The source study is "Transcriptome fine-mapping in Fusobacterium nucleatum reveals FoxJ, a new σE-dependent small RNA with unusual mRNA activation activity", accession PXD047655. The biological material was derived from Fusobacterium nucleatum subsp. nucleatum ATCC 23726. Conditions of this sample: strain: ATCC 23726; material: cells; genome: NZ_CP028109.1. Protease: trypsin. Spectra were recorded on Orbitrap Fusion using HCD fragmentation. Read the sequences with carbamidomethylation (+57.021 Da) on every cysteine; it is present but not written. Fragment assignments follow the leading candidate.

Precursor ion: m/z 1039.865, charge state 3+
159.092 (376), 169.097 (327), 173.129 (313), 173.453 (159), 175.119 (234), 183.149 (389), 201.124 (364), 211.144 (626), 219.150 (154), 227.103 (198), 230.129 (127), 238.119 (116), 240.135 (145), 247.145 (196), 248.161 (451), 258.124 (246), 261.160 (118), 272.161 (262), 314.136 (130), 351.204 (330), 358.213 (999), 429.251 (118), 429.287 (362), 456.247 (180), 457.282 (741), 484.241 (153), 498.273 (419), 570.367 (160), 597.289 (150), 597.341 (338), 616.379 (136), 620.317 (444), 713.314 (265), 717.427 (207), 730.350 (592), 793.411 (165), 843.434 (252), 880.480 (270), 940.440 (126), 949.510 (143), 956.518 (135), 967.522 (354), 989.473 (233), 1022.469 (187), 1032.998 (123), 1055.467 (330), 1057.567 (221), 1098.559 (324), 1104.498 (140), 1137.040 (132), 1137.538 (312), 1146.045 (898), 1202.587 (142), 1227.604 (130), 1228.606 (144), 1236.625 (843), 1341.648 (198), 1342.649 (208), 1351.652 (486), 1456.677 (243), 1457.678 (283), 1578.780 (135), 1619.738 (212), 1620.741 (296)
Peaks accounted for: y2 +TK at 248.161 | y5 +SFD at 597.289 | y7 +PV at 793.411 | y8 +R at 949.510 | y11 +GTE at 1236.625 | y12 +N(deam) at 1351.652 | y14 +NL at 1578.780 | y18(2+) at 989.473 | y19(2+) +S at 1032.998 | y21(2+) +PE at 1146.045 | y22(2+) +I at 1202.587 | y21-H2O(2+) at 1137.040 | y21-NH3(2+) at 1137.538 | b2-H2O at 169.097 | b3-H2O at 240.135 | b6-H2O at 597.341 | int. PES at 314.136 | int. PLF at 358.213 | int. APLF at 429.251 | int. PLFV at 457.282 | int. PESGL at 484.241 | int. PLFVI at 570.367
Likeliest peptide: VSAPLFVIPESGLNDNLN(deam)GTERPVSFDTK
Confidence: fairly high
Other possibilities: -
Modified residues: deamidation on N18 | Calculated monoisotopic mass: 3116.5666 Da | Share of listed intensity explained: 40% | Bonds covered: 11 of 28 | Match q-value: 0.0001 | From protein: Aspartate--ammonia ligase (asnA, P58824) | Organism: Fusobacterium nucleatum